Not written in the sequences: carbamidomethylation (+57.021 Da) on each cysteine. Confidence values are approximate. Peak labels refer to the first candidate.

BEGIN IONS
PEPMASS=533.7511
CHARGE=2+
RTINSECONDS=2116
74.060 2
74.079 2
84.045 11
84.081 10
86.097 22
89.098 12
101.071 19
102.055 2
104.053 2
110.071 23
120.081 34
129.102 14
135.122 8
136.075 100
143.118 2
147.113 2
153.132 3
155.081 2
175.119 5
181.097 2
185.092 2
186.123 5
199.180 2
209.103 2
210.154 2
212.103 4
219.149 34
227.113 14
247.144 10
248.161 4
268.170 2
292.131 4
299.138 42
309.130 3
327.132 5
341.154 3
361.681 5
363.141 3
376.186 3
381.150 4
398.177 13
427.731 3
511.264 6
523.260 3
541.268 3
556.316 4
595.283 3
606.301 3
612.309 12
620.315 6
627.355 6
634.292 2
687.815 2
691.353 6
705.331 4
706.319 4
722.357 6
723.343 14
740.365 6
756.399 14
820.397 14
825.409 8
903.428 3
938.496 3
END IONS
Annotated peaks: 227.113 is y2+ +HA | 341.154 is y3+ +N | 398.177 is y4+ +G | 511.264 is y5+ +I | 612.309 is y6+ +T | 740.365 is y7+ +Q | 903.428 is y8+ +Y | 327.132 is b2+ +YY | 209.103 is y2-H2O+ | 381.150 is y4-NH3+ | 595.283 is y6-NH3+ | 722.357 is y7-H2O+ | 723.343 is y7-NH3+ | 361.681 is y7-H2O++ | 299.138 is a2+ | 309.130 is internal GNH | 74.060 is immonium T | 84.045 is immonium Q-NH3 | 86.097 is immonium L/I | 101.071 is immonium Q | 110.071 is immonium H | 136.075 is immonium Y
Proposed sequence: YYQTIGNHA [near certain]
Formula: C48H67N13O15; Share of listed intensity explained: 55%; Bond coverage: 7 of 8; Protein: 26S proteasome non-ATPase regulatory subunit 13 (PSMD13, Q9UNM6); Protein positions: 162-170; Stretches of unproven order: H8-A9

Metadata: Species sampled: Homo sapiens. Recorded for this sample: strain: HCA2-hTert; material: primary fibroblasts; genotype: ATG7 knockout; treatment: heavy SILAC labeling (13C6 Arg, 13C6 Lys); time: 2 days of labeling; medium: SILAC MEM with 15% dialyzed FBS; setting: confluent quiescent culture. The method of fragmentation was HCD.